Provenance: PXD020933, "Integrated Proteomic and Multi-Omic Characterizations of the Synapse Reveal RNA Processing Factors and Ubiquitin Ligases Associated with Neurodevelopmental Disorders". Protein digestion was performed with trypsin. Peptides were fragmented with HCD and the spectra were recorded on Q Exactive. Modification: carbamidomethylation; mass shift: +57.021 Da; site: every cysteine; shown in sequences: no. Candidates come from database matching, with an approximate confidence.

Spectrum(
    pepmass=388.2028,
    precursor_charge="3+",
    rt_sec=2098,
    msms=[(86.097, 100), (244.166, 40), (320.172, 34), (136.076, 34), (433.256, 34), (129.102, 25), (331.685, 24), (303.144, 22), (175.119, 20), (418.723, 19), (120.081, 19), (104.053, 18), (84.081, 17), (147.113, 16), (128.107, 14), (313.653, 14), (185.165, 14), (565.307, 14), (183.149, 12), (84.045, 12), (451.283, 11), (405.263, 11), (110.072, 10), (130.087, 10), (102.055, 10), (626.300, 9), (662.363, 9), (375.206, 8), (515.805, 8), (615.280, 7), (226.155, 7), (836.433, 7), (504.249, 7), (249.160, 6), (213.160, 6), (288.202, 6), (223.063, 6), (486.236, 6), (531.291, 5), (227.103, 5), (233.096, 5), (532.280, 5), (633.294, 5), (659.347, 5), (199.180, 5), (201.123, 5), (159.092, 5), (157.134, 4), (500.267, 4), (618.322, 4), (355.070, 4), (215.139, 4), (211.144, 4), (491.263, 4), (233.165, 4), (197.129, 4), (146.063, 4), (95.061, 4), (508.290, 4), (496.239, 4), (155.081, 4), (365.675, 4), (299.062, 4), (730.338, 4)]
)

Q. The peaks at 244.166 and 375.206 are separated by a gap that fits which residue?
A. The match is methionine (M): gap 131.040, residue mass 131.040.

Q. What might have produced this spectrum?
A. YRIPEEMPK (secure)

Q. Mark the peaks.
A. y1 147.113 | y2 244.166 | y3 375.206 | y4 504.249 | y5 633.294 | y6 730.338 | y6^2 365.675 | y8^2 500.267 | b2 320.172 | b3 433.256 | b5 659.347 | y1-H2O 129.102 | y1-NH3 130.087 | y2-H2O 226.155 | y4-H2O 486.236 | y5-H2O 615.280 | y8-H2O^2 491.263 | b2-NH3 303.144 | a3 405.263 | int(IP-CO) 183.149 | int(IP) 211.144 | int(PE) 227.103 | imm(E-H2O) 84.045 | imm(K-NH3) 84.081 | imm(L/I) 86.097 | imm(E) 102.055 | imm(M) 104.053 | imm(Y) 136.076

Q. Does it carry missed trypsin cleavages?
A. Missed after R2; count 1.

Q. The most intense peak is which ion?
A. The ion imm(L/I) gives the peak at m/z 86.097; it corresponds to the immonium ion of leucine or isoleucine.

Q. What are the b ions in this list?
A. b2, b3 and b5.

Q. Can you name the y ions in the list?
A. y1, y2, y3, y4, y5, y6 and y8.